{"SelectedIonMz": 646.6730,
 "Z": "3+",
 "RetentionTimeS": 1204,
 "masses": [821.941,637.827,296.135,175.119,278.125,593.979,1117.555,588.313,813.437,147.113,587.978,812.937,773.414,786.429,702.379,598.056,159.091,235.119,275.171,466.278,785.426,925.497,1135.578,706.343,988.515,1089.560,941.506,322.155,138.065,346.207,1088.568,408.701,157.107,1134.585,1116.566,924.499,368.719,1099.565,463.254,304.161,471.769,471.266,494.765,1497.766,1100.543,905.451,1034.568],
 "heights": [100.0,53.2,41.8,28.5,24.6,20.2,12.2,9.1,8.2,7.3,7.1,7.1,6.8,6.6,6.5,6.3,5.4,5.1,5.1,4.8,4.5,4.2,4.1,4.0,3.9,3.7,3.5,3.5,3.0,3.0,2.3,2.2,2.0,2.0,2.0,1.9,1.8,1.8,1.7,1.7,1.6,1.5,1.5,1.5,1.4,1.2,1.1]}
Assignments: 147.113 y(1), 235.119 HP internal, 275.171 y(3), 278.125 b(3)-H2O, 296.135 b(3), 346.207 y(4), 593.979 y(17) 3+, 702.379 y(8), 773.414 y(15) 2+, 812.937 y(16)-H2O 2+, 813.437 y(16)-H2O 2+ isotope, 821.941 y(16) 2+, 941.506 y(10)-H2O
Peptide call: SAHPTESLRKEPASTAGAK (confidence 0.90)
Modified residues: none
Monoisotopic mass: 1936.9967 Da
Share of listed intensity explained: 55%
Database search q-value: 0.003
Species: Mus musculus
Observed mass: 1936.997 Da
Stretches of unproven order: S1-A2, T5-E11, P12-T15, G17-A18

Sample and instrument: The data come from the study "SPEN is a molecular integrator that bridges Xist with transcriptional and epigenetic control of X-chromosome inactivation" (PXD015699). Organism of origin: Mus musculus. The sample: material: nuclear extract; extract: GFP-trap immunoprecipitate. For digestion, trypsin was used. The mass spectrometer used was Q Exactive HF-X, with HCD as the fragmentation method.